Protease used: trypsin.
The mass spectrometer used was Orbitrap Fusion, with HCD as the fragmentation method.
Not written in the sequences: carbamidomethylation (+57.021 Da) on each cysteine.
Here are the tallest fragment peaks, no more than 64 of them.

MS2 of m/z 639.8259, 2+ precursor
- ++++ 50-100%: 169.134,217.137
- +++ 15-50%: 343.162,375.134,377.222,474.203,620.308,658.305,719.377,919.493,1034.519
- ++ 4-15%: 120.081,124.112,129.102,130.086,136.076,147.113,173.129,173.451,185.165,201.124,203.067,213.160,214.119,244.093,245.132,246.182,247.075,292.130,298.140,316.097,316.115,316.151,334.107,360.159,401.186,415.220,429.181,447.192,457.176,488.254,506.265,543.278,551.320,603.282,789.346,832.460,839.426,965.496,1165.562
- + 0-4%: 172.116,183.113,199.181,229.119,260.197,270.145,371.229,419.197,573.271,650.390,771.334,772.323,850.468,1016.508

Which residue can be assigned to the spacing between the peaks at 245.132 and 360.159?
It works out to 115.027, which fits aspartate (D) (residue mass 115.027).

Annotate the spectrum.
y1 +K 147.113; y2 +V 246.182; y3 +M 377.222; y4 +E 506.265; y5 +N 620.308; y6 +V 719.377; y7 +I 832.460; y8 +S 919.493; y9 +D 1034.519; y10 +M 1165.562; b2 +IM 245.132; b3 +D 360.159; b4 +S 447.192; y1-H2O 129.102; y1-NH3 130.086; y4-H2O 488.254; y5-NH3 603.282; y9-H2O 1016.508; b4-H2O 429.181; a2 217.137; a4 419.197; internal SI-CO 173.129; internal SI-H2O 183.113; internal IV-CO 185.165; internal SI 201.124; internal DS 203.067; internal IV 213.160; internal VN 214.119; internal NE 244.093; internal MD 247.075; internal DSI-H2O 298.140; internal MDS-H2O 316.097; internal DSI 316.151; internal MDS 334.107; internal VNE 343.162; internal NEM 375.134; internal DSIV 415.220; internal VNEM 474.203

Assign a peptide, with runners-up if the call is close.
  IMDSIVNEMVK - 0.99

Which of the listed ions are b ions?
b2, b3 and b4.

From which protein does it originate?
Uncharacterized protein (HMPREF0397_1477, D5RE42), residues 208 to 218.

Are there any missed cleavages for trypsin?
There are none.

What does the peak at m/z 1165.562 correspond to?
At m/z 1165.562 the ion is y10, which denotes the last 10 residues (MDSIVNEMVK), charge 1+.